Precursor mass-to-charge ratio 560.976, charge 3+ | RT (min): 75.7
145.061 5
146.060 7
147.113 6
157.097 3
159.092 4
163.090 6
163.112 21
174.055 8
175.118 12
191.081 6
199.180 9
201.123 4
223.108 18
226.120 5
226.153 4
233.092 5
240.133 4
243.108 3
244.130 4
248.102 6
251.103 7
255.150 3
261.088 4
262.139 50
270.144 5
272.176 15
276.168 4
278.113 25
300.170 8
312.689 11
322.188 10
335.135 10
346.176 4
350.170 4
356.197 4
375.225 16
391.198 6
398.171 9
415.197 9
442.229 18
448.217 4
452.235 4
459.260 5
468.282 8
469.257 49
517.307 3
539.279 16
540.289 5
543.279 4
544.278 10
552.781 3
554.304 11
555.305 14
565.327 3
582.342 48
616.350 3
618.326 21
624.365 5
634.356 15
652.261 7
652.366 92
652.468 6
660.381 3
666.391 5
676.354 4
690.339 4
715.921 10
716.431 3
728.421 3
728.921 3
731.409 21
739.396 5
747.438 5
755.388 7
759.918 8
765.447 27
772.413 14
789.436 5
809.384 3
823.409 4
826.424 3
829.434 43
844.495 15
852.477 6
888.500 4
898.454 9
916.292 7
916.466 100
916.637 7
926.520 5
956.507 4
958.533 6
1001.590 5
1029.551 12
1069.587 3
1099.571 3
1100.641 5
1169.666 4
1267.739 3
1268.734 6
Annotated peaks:
y1 +R: 175.12
y2 +F: 322.19
y3 +F: 469.26
y4 +L: 582.34
y5 +W[+3.9949]: 772.41
y6 +G: 829.43
y7 +S: 916.47
y8 +I: 1029.55
b3^2 +SPK: 157.10
b4 +E: 442.23
b5 +P: 539.28
b5^2: 270.14
b6 +L: 652.37
b7 +I: 765.45
b8 +S: 852.48
b10 +GW[+3.9949]: 1099.57
y3-NH3: 452.24
y5-NH3: 755.39
y7-H2O: 898.45
y11-NH3^2: 676.35
b6-H2O: 634.36
b7-H2O: 747.44
p-NH3^3: 555.31
SG internal: 145.06
IS internal: 201.12
PK internal: 226.15
GW[+3.9949] internal: 248.10
SGW[+3.9949] internal: 335.14
ISGW[+3.9949] internal: 448.22
KEPL internal: 468.28
immonium W: 159.09
ID: SPKEPLISGW[+3.9949]LFFR
Estimated probability: 0.90
Modifications: oxidation to kynurenine on W10
Formula: C81H121N19O20
Bonds covered: 11 of 13
Taxon: Mus musculus

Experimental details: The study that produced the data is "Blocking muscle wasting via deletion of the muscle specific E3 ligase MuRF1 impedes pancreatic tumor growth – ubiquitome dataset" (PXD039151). Taxon: Mus musculus. Conditions of this sample: material: tibialis anterior muscle (pooled); extract: diGly (K-ε-GG) ubiquitin remnant peptide enrichment. The digestion used trypsin. MS instrument: Orbitrap Fusion Lumos | fragmentation: HCD.